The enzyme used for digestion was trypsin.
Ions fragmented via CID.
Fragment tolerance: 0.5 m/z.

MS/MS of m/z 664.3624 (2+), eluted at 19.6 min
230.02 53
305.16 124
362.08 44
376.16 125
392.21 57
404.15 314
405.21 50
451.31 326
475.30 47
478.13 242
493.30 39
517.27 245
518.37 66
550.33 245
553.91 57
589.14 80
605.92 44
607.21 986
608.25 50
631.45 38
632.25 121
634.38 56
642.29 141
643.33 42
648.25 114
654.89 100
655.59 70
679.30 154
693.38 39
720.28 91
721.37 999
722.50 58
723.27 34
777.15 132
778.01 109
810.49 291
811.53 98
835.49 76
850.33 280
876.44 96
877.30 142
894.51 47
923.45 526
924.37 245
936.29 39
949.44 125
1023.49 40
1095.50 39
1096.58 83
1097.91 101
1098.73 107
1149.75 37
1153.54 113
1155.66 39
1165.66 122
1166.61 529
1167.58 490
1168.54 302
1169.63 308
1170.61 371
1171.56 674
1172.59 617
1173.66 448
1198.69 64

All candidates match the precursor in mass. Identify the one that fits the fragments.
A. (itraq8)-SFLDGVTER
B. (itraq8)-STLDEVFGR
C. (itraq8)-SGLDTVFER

B.

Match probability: 99%
Marked peaks:
* 362.08 = y3-NH3
* 392.21 = b1
* 475.30 = b2-H2O
* 478.13 = y4
* 493.30 = b2
* 589.14 = y5-H2O
* 607.21 = y5
* 608.25 = y5 13C
* 693.38 = a4
* 721.37 = b4
* 722.50 = b4 13C
* 850.33 = b5
* 936.29 = y8
* 949.44 = b6
* 1096.58 = b7
* 1153.54 = b8